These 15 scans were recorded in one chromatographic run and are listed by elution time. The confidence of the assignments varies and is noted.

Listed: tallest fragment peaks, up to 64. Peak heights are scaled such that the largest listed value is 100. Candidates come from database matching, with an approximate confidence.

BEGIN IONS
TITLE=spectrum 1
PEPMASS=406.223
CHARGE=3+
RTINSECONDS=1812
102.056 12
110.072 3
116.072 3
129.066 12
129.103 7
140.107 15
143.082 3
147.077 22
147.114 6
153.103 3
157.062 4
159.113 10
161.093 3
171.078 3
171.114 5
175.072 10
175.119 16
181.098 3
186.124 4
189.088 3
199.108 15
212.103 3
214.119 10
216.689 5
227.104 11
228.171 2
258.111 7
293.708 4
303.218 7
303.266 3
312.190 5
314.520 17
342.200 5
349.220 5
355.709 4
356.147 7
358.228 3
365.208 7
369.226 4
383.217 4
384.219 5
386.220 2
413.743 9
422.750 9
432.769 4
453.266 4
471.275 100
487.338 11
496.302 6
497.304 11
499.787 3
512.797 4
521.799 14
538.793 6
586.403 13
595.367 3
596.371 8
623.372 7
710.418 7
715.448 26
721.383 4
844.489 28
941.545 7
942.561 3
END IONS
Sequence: SSTPEEVK[Propionyl]KR
Confidence: high, 85%
Other contenders: none found
Theoretical neutral mass: 1215.6459 Da
Bonds covered: 8 of 9
Source protein: Cofilin-1 (CFL1, P23528)
Position in protein: 23-32
Peak labels:
immonium E 102.056
a2 147.077
b2-H2O 157.062
int. ST-CO 161.093
int. ST-H2O 171.078
int. TP-CO 171.114
b2 175.072
y1 175.119
int. TP-H2O 181.098
int. ST 189.088
int. TP 199.108
int. PE 227.104
b3-H2O 258.111
y4^2 293.708
y2 303.218
y7^3 314.520
y5-H2O^2 349.220
int. PEE 356.147
y5^2 358.228
y6-H2O^2 413.743
y6^2 422.750
y7^2 471.275
y3 487.338
y8-H2O^2 512.797
y8^2 521.799
y4 586.403
y5 715.448
y6 844.489
y7 941.545

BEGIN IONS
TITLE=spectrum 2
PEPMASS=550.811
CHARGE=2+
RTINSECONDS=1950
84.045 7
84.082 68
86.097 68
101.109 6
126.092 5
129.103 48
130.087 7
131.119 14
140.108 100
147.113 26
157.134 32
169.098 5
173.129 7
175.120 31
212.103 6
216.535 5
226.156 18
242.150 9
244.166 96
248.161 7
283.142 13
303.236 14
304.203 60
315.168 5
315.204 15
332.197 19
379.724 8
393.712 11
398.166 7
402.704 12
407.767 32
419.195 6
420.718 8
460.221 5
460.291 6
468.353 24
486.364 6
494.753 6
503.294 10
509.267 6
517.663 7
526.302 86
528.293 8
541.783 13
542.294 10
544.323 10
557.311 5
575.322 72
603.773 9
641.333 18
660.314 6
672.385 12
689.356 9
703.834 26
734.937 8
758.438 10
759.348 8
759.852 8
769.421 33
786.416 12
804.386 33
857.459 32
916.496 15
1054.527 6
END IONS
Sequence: K[Propionyl]FKDPNAPK
Confidence: high, 85%
Other contenders: [Propionyl]-KFKDPNAPK (very low, 5%)
Theoretical neutral mass: 1099.6026 Da
Bonds covered: 8 of 8
Peak labels under the best match:
immonium K-NH3 84.082
immonium K 101.109
y1-H2O 129.103
y1-NH3 130.087
y1 147.113
a1 157.134
int. AP 169.098
int. PN 212.103
y2-H2O 226.156
y2 244.166
int. PNA 283.142
a2 304.203
b2-NH3 315.168
y3 315.204
b2 332.197
b6^2 393.712
int. DPNA 398.166
b7-NH3^2 420.718
b3 460.291
y5-NH3 509.267
y5 526.302
prec-NH3^2 542.294
b4-H2O 557.311
b4 575.322
y6 641.333
b5 672.385
y7 769.421
b6 786.416
b7 857.459
y8 916.496

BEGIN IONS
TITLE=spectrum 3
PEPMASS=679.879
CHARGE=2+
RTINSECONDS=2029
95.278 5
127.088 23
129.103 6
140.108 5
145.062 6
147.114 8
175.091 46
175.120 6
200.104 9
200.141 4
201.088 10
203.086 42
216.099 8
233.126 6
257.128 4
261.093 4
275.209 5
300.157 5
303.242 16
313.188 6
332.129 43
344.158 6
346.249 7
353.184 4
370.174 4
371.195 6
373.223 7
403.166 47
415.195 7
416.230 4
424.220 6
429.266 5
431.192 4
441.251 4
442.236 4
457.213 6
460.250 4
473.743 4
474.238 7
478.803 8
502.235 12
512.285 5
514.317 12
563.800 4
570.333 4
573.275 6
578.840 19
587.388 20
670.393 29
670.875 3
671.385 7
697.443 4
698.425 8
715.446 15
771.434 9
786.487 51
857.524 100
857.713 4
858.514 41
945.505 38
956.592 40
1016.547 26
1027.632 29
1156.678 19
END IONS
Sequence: AMEAVAAQGK[Propionyl]AKK
Confidence: high, 90%
Other contenders: none found
Theoretical neutral mass: 1357.7388 Da
Bonds covered: 10 of 12
Source protein: Phosphoglycerate mutase 1 (PGAM1, P18669)
Position in protein: 242-254
Peak labels:
y1-H2O 129.103
y1 147.114
a2 175.091
int. AQ 200.104
int. AK 200.141
int. EA 201.088
b2 203.086
int. AQG 257.128
int. ME 261.093
y2 275.209
int. EAV 300.157
int. GK[Propionyl]A 313.188
b3 332.129
y3 346.249
int. EAVA 371.195
b4 403.166
y8^2 429.266
int. AQGK[Propionyl] 441.251
a5 474.238
y9^2 478.803
b5 502.235
y10^2 514.317
y11-NH3^2 570.333
b6 573.275
y11^2 578.840
y5 587.388
prec-H2O^2 670.875
y6-NH3 698.425
y6 715.446
y7 786.487
y8 857.524
y9 956.592
y10 1027.632
y11 1156.678

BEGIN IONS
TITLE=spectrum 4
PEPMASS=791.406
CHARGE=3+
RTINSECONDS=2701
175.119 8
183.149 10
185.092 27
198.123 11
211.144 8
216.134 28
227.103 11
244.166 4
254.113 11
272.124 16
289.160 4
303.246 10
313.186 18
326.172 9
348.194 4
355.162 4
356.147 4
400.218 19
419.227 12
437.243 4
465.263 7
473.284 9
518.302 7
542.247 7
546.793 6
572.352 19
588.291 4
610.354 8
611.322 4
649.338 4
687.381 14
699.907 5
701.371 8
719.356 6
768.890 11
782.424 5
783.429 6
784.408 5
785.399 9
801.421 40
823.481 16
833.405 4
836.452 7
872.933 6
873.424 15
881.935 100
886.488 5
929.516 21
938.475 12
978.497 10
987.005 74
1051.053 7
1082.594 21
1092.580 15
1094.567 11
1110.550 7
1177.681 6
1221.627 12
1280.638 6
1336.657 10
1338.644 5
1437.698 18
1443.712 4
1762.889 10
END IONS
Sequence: SPSKPLPEVTDEYKNDVK[Propionyl]NR
Confidence: high, 90%
Other contenders: none found
Theoretical neutral mass: 2371.2020 Da
Bonds covered: 18 of 19
Source protein: Lupus La protein (SSB, P05455)
Position in protein: 92-111
Peak labels:
y1 175.119
int. PL-CO 183.149
b2 185.092
int. SK-H2O 198.123
int. PL 211.144
int. SK 216.134
int. PE 227.103
b3-H2O 254.113
b3 272.124
y2 289.160
int. PSK 313.186
int. PEV 326.172
b4 400.218
int. PLPE 437.243
y7^2 465.263
y3 473.284
int. PEVTD 542.247
y8^2 546.793
y4 572.352
b6 610.354
y9^2 611.322
y5 687.381
y11^2 719.356
y12^2 768.890
prec-H2O^3 785.399
y6 801.421
y13^2 833.405
b8 836.452
y14-H2O^2 872.933
y14-NH3^2 873.424
y14^2 881.935
y7 929.516
y15^2 938.475
y16-NH3^2 978.497
y16^2 987.005
y17^2 1051.053
y8 1092.580
y18^2 1094.567
y9 1221.627
b12 1280.638
y10 1336.657
y11 1437.698
b13 1443.712

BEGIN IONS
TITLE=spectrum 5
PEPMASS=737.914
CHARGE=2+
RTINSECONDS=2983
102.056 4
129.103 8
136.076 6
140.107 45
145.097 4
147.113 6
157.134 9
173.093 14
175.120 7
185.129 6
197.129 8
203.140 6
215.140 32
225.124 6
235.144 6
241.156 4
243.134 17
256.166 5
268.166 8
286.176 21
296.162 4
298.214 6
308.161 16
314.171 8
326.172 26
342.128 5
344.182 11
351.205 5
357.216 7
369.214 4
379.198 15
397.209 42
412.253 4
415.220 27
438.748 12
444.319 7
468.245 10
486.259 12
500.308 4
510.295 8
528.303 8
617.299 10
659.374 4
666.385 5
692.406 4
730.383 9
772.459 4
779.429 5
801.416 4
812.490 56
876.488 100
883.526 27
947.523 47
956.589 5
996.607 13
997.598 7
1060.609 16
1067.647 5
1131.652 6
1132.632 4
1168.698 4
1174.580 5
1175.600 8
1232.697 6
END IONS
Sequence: EITALAPSTM[Oxidation]K[Propionyl]IK
Confidence: high, 85%
Other contenders: EITALAPSTM[Oxidation]KIK[Propionyl] (very low, 5%)
Theoretical neutral mass: 1473.8113 Da
Bonds covered: 9 of 12
Peak labels under the best match:
a1 102.056
y1-H2O 129.103
int. TA-CO 145.097
y1 147.113
int. AL-CO 157.134
int. TA 173.093
int. AL 185.129
a2 215.140
b2-H2O 225.124
b2 243.134
int. ALA 256.166
int. ITA-H2O 268.166
int. ITA 286.176
int. K[Propionyl]I 298.214
b3-H2O 326.172
b3 344.182
int. TALA 357.216
int. LAPS 369.214
b4-H2O 397.209
b4 415.220
y7^2 438.748
y3 444.319
a5 500.308
b5-H2O 510.295
b5 528.303
int. PSTM[Oxidation]K[Propionyl] 617.299
y5 692.406
int. PSTM[Oxidation]K[Propionyl]I 730.383
y6 779.429
y7-CH4SO 812.490
y7 876.488
y8-CH4SO 883.526
y8 947.523
y9-CH4SO 996.607
y9 1060.609
y10-CH4SO 1067.647
y10 1131.652
y11-CH4SO 1168.698
y11 1232.697

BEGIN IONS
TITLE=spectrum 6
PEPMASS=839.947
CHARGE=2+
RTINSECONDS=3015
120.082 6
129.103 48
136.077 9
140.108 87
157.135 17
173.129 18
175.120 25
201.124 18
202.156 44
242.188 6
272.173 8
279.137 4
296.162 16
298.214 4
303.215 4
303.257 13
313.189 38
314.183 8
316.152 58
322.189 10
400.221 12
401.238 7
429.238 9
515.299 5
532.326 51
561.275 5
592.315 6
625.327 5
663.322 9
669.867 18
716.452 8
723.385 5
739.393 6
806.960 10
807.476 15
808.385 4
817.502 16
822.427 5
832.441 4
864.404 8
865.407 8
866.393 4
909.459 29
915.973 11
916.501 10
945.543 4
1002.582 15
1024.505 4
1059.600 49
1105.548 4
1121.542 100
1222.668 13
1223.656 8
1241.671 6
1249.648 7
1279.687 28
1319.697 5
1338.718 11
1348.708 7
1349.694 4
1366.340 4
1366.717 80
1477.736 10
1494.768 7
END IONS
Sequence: K[Propionyl]QSGYGGQTK[Propionyl]PIFR
Confidence: high, 90%
Other contenders: none found
Theoretical neutral mass: 1677.8839 Da
Bonds covered: 11 of 13
Peak labels:
immonium F 120.082
immonium Y 136.077
a1 157.135
y1 175.120
b2-NH3 296.162
b2 313.189
y2 322.189
b3 400.221
y4-NH3 515.299
y4 532.326
y5 716.452
y6 817.502
y8 1002.582
y9 1059.600
y10 1222.668
y11 1279.687
y12-H2O 1348.708
y12-NH3 1349.694
y12 1366.717
y13-NH3 1477.736
y13 1494.768

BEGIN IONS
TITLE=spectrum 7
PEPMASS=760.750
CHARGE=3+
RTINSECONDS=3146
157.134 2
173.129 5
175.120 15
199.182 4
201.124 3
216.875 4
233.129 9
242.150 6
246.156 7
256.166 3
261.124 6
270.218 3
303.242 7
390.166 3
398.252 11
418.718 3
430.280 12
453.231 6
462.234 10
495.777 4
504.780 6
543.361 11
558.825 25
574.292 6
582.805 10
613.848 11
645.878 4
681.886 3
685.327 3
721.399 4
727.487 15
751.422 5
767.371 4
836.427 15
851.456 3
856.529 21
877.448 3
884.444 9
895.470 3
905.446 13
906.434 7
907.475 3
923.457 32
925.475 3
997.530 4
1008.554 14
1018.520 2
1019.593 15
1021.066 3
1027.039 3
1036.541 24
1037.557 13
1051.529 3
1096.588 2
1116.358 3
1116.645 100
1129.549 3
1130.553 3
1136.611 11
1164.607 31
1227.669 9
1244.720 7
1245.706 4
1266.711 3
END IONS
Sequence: IQRPPEDSIQPYEK[Propionyl]IK[Propionyl]AR
Confidence: high, 90%
Other contenders: none found
Theoretical neutral mass: 2279.2274 Da
Bonds covered: 14 of 17
Source protein: UTP--glucose-1-phosphate uridylyltransferase (UGP2, Q16851)
Position in protein: 78-95
Peak labels:
int. SI-CO 173.129
y1 175.120
int. SI 201.124
int. PY-CO 233.129
b2 242.150
y2 246.156
int. K[Propionyl]A 256.166
int. PY 261.124
int. PYE 390.166
b3 398.252
b7^2 418.718
y3 430.280
b8-H2O^2 453.231
b8^2 462.234
y4 543.361
y8^2 558.825
b10-NH3^2 574.292
b10^2 582.805
y9-H2O^2 613.848
b6 721.399
y5 727.487
b7 836.427
y6 856.529
a8 895.470
b8-H2O 905.446
b8-NH3 906.434
b8 923.457
a9 1008.554
y7 1019.593
b9 1036.541
y8 1116.645
a10 1136.611
b10 1164.607
y9-NH3 1227.669

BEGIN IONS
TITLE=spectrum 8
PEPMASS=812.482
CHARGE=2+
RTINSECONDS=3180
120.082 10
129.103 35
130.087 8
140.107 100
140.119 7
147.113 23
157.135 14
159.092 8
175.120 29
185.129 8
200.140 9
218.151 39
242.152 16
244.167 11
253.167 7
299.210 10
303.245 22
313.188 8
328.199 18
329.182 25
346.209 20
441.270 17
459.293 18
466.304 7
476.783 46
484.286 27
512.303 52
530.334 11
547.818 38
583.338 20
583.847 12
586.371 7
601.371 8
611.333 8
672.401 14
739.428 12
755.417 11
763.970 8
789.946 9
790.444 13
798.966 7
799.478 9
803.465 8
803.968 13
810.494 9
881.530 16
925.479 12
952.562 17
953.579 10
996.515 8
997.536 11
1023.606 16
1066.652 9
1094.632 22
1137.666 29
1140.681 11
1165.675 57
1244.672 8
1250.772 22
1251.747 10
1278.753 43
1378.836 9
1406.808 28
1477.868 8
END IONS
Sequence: LRVDK[Propionyl]AAAAAAALQAK
Confidence: high, 85%
Other contenders: none found
Theoretical neutral mass: 1622.9468 Da
Bonds covered: 10 of 15
Source protein: Large ribosomal subunit protein uL4 (RPL4, P36578)
Position in protein: 349-364
Peak labels:
y1-H2O 129.103
y1-NH3 130.087
y1 147.113
int. AL-CO 157.135
int. AL 185.129
y2-H2O 200.140
y2 218.151
int. LQ 242.152
b2-NH3 253.167
int. ALQ 313.188
y3-H2O 328.199
y3-NH3 329.182
y3 346.209
b8^2 441.270
y4 459.293
b9^2 476.783
b4 484.286
b10^2 512.303
y5 530.334
b11^2 547.818
b12^2 583.338
y6 601.371
y7 672.401
b15^2 739.428
prec-H2O^2 803.465
prec-NH3^2 803.968
b7 810.494
b8 881.530
b9 952.562
b10 1023.606
b11 1094.632
y12 1140.681
b12 1165.675
b13 1278.753
b14 1406.808
b15 1477.868

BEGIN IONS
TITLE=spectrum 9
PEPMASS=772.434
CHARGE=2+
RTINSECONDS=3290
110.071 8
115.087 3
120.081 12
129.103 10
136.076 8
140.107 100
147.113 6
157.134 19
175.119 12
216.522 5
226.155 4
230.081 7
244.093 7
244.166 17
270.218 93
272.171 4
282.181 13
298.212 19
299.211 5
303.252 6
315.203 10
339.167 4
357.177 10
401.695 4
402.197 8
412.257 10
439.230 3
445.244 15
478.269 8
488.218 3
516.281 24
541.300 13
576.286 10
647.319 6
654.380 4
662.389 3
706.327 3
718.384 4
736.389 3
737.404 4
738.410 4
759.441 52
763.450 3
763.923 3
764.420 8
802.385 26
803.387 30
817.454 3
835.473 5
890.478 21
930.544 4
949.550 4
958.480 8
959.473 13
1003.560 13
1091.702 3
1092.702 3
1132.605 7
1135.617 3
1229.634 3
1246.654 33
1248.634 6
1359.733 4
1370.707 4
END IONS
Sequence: K[Propionyl]INELMPK[Propionyl]YAPK
Confidence: high, 90%
Other contenders: none found
Theoretical neutral mass: 1542.8480 Da
Bonds covered: 11 of 11
Source protein: Mesencephalic astrocyte-derived neurotrophic factor (MANF, P55145)
Position in protein: 163-174
Peak labels:
y1-H2O 129.103
immonium Y 136.076
y1 147.113
a1 157.134
y2-H2O 226.155
int. NE 244.093
y2 244.166
a2 270.218
int. PK[Propionyl] 282.181
b2 298.212
y3 315.203
int. INE-H2O 339.167
int. INE 357.177
b3 412.257
int. PK[Propionyl]Y 445.244
y4 478.269
int. NELM 488.218
int. PK[Propionyl]YA 516.281
b4 541.300
int. MPK[Propionyl]Y 576.286
b5 654.380
y5 662.389
y6 759.441
prec-NH3^2 763.923
y7 890.478
y8 1003.560
y9 1132.605
y10-NH3 1229.634
y10 1246.654
y11 1359.733

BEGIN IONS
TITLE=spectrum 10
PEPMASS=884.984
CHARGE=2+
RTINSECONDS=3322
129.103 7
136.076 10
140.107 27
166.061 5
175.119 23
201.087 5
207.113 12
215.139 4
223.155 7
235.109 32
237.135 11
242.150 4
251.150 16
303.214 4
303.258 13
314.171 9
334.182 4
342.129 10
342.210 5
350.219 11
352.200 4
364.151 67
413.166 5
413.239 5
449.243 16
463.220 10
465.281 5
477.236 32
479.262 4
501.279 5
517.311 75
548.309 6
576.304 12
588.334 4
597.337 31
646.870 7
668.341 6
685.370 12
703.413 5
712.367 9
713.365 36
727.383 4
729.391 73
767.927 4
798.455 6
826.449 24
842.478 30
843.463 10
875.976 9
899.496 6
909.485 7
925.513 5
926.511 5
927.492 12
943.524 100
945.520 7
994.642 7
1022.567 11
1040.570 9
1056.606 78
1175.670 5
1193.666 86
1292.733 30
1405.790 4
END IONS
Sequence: YAEIVHLTLPDGTK[Propionyl]R
Confidence: high, 85%
Other contenders: none found
Theoretical neutral mass: 1767.9519 Da
Bonds covered: 10 of 14
Source protein: V-type proton ATPase subunit B, brain isoform (ATP6V1B2, P21281)
Position in protein: 68-82
Peak labels:
immonium Y 136.076
y1 175.119
int. AE 201.087
a2 207.113
int. LT 215.139
int. HL-CO 223.155
b2 235.109
int. VH 237.135
int. HL 251.150
int. AEI 314.171
int. IVH 350.219
int. HLT 352.200
b3 364.151
int. AEIV 413.239
a4 449.243
int. HLTL 465.281
b4 477.236
int. EIVH 479.262
y4 517.311
a5 548.309
b5 576.304
y10-H2O^2 588.334
y10^2 597.337
y11^2 646.870
a6 685.370
y12^2 703.413
y6-NH3 712.367
b6 713.365
y6 729.391
y13^2 767.927
a7 798.455
b7 826.449
y7 842.478
prec-H2O^2 875.976
a8 899.496
b8-H2O 909.485
y8-H2O 925.513
y8-H2O isotope 926.511
b8 927.492
y8 943.524
b9-H2O 1022.567
b9 1040.570
y9 1056.606
y10 1193.666
y11 1292.733

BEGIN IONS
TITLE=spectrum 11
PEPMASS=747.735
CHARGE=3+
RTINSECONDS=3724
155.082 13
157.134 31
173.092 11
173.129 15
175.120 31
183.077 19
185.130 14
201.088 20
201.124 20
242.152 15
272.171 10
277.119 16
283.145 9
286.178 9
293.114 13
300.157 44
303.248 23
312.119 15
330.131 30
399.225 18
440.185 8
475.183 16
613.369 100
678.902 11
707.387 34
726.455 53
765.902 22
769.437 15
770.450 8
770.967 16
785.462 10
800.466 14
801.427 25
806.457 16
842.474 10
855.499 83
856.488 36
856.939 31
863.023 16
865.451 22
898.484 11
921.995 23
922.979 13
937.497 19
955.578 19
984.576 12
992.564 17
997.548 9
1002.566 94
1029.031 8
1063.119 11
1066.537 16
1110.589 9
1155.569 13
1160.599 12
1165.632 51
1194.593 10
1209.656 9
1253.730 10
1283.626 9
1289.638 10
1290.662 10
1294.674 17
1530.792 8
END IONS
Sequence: ALDVIQAGK[Propionyl]EYVEHTVKER
Confidence: high, 85%
Other contenders: none found
Theoretical neutral mass: 2240.1801 Da
Bonds covered: 11 of 18
Source protein: DnaJ homolog subfamily C member 8 (DNAJC8, O75937)
Position in protein: 119-137
Peak labels:
a2 157.134
y1 175.120
b2 185.130
b3 300.157
b4 399.225
y12^2 765.902
y6 769.437
y13^2 801.427
y14-NH3^2 856.939
y14^2 865.451
y7 898.484
y15^2 921.995
y8 997.548
y17^2 1029.031
y9 1160.599
y12 1530.792

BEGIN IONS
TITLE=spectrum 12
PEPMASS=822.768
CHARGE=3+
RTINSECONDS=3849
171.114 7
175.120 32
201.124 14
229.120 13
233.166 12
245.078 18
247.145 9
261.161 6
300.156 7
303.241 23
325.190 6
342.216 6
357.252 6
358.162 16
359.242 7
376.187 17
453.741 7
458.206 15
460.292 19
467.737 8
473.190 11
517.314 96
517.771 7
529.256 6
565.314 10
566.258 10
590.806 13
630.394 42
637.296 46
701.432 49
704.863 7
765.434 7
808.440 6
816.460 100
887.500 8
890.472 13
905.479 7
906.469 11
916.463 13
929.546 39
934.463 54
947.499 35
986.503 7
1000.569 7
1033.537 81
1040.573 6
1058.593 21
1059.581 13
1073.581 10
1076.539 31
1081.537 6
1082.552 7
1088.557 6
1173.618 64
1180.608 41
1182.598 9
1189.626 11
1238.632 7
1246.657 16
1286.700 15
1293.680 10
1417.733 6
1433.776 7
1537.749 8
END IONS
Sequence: VAEEHAPSIVFIDEIDAIGTK[Propionyl]R
Confidence: high, 90%
Other contenders: none found
Theoretical neutral mass: 2465.2802 Da
Bonds covered: 17 of 21
Source protein: 26S proteasome regulatory subunit 4 (PSMC1, P62191)
Position in protein: 273-294
Peak labels:
b2 171.114
y1 175.120
int. SI 201.124
int. ID 229.120
int. FI-CO 233.166
int. DE 245.078
int. VF 247.145
int. FI 261.161
b3 300.156
y2-NH3 342.216
int. IDE 358.162
y2 359.242
int. FID 376.187
y3 460.292
b9^2 467.737
int. DEID 473.190
y4 517.314
b5 566.258
b11^2 590.806
y5 630.394
b6 637.296
y6 701.432
b13^2 704.863
y7 816.460
a9 906.469
b9-H2O 916.463
y8 929.546
b9 934.463
b10 1033.537
y9-H2O 1040.573
y9 1058.593
y10 1173.618
b11 1180.608
y11 1286.700
b12 1293.680
y12 1433.776
b14 1537.749

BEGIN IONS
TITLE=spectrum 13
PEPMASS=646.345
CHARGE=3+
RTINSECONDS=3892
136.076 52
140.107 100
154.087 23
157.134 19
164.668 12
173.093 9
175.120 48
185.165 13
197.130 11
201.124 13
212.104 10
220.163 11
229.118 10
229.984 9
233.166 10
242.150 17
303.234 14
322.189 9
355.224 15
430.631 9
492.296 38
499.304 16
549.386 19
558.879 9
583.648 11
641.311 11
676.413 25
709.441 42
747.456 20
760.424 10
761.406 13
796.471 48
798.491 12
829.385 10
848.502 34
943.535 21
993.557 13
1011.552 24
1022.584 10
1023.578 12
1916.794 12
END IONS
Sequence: GNPTVEVDLYTAK[Propionyl]GLFR via the M+1 peak
Confidence: low, 40%
Other contenders: none found
Peak labels:
immonium Y 136.076
y1 175.120
y2 322.189
y4 492.296
y5 676.413
y6 747.456
y7 848.502
y8-H2O 993.557

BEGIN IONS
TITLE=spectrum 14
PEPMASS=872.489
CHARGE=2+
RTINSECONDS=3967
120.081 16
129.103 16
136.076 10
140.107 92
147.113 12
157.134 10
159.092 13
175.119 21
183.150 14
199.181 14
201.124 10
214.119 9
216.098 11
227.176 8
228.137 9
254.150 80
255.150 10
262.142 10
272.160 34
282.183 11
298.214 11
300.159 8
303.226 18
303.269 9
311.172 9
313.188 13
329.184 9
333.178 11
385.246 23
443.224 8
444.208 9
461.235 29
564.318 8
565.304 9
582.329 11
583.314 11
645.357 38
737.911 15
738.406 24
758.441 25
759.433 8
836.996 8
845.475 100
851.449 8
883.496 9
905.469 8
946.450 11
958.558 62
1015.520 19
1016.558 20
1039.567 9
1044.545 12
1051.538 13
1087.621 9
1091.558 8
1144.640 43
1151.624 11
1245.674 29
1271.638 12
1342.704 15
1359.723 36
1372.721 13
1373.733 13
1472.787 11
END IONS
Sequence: ASILNTWISLK[Propionyl]QADK
Confidence: high, 90%
Other contenders: none found
Theoretical neutral mass: 1742.9567 Da
Bonds covered: 12 of 14
Source protein: Bifunctional phosphoribosylaminoimidazole carboxylase/phosphoribosylaminoimidazole succinocarboxamide synthetase (PAICS, P22234)
Position in protein: 404-418
Peak labels:
y1-H2O 129.103
y1 147.113
immonium W 159.092
int. IL-CO 199.181
int. SI 201.124
int. NT 216.098
int. IL 227.176
int. LN 228.137
b3-H2O 254.150
y2 262.142
b3 272.160
int. LK[Propionyl] 298.214
int. LNT-H2O 311.172
int. K[Propionyl]Q 313.188
int. LNT 329.184
y3 333.178
b4 385.246
y4-H2O 443.224
y4-NH3 444.208
y4 461.235
b6-H2O 582.329
b6-NH3 583.314
y5 645.357
y6 758.441
y7 845.475
y8 958.558
y9 1144.640
y10 1245.674
y11-NH3 1342.704
y11 1359.723

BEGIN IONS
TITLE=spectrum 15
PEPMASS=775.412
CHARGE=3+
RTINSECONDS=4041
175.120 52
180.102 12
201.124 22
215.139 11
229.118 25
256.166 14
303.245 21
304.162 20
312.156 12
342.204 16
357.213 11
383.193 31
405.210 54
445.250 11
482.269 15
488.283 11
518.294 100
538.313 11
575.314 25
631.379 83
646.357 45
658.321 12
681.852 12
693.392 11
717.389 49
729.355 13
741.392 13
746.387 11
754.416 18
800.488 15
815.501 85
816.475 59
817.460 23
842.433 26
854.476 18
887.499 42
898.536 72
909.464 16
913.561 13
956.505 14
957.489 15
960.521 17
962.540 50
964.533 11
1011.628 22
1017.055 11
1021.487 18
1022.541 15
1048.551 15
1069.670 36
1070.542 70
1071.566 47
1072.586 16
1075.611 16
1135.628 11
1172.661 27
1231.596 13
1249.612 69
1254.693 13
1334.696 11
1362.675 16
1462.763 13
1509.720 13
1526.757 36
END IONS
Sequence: LDLAGRDLTDYLM[Oxidation]K[Lactyl]ILTER
Confidence: moderate, 70%
Other contenders: none found
Peak labels:
y1 175.120
a2 201.124
b2 229.118
y2 304.162
b3 342.204
y3 405.210
y4 518.294
y5 631.379
b7 741.392
b8 854.476
y15^2 956.505
b16^2 960.521
y17^2 1048.551
b10 1070.542
y9 1254.693

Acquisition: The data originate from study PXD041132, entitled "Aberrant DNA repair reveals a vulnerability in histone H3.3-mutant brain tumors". Origin (species): Homo sapiens. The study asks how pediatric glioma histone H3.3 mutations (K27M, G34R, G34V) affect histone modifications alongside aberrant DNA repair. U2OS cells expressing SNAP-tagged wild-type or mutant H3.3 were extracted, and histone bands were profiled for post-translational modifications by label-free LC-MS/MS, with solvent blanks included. The digestion used trypsin. MS/MS on Q Exactive HF, fragmentation by HCD.